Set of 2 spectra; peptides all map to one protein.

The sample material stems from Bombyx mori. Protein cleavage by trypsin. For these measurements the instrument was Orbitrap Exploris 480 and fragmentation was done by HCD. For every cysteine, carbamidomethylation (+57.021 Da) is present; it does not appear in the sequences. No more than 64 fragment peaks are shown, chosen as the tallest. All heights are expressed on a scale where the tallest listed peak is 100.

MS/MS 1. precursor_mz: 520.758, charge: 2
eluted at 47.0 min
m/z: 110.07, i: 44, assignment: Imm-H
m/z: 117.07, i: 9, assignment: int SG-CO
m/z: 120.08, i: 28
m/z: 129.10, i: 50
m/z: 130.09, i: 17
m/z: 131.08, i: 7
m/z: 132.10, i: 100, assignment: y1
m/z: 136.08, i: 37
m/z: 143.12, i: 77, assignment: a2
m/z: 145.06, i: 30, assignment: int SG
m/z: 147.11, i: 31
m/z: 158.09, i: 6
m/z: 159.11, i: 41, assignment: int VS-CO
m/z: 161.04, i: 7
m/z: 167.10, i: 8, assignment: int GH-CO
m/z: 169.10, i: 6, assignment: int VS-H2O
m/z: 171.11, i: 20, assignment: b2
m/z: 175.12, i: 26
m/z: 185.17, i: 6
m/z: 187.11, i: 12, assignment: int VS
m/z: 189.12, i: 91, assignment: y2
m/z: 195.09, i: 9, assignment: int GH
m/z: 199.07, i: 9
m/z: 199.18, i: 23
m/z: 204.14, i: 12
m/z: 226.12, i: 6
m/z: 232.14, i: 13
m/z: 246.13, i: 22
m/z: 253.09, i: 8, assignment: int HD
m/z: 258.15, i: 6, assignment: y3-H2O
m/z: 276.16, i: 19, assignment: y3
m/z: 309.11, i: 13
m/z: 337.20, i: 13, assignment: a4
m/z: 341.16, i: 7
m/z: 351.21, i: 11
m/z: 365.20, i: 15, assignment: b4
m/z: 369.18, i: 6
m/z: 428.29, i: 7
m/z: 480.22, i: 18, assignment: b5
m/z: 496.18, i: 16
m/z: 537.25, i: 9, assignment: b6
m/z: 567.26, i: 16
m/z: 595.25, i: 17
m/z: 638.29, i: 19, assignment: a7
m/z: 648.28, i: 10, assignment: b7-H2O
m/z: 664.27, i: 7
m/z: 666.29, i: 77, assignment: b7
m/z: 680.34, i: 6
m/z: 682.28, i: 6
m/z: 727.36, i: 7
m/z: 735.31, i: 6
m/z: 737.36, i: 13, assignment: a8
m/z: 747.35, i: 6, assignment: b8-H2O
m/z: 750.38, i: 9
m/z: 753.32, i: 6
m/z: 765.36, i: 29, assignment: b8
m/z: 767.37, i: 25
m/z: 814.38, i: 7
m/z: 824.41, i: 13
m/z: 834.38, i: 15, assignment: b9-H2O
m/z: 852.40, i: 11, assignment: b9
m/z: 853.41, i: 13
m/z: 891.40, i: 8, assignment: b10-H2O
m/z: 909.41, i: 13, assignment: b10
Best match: AVGHDGEVSGL - 99%

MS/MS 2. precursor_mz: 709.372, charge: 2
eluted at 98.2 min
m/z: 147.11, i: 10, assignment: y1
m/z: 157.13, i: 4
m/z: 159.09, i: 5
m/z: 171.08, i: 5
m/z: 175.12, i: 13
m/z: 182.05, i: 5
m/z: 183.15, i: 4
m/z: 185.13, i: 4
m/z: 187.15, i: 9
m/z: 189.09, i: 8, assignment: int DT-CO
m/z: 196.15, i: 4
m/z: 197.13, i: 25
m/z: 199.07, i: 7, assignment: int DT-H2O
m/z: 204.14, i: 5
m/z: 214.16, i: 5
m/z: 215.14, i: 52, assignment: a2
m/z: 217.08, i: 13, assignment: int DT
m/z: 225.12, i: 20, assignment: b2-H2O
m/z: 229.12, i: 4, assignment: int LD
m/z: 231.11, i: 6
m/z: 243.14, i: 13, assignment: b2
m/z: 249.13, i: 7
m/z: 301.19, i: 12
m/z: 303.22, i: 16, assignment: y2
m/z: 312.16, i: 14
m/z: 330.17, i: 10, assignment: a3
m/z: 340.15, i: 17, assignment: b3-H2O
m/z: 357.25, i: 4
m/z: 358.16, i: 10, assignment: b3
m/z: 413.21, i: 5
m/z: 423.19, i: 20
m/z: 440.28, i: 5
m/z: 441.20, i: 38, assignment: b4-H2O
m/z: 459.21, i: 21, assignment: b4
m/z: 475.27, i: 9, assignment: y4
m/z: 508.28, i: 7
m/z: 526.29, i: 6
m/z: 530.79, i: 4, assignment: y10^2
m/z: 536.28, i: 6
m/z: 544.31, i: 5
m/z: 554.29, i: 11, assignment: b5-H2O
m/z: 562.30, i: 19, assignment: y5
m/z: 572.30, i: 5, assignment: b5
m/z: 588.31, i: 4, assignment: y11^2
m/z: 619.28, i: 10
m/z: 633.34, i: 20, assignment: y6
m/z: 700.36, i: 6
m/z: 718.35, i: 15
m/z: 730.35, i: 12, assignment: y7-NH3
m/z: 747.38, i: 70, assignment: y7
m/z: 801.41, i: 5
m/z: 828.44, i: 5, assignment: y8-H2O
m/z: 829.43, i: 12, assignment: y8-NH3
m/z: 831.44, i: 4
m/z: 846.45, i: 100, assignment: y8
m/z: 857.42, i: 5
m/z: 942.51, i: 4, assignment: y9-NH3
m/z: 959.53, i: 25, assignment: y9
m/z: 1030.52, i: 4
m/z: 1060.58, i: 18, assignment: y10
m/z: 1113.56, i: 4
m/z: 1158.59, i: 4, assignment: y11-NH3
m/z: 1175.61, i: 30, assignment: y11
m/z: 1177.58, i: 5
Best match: ELDTIVNASGDRK - 99%

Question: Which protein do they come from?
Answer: 30K protein 7 (693043, H9B440).

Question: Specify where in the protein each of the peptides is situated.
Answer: ELDTIVNASGDRK (230-242), AVGHDGEVSGL (243-253).

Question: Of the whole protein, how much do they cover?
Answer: Sequence coverage is 9% (24 of 264 residues).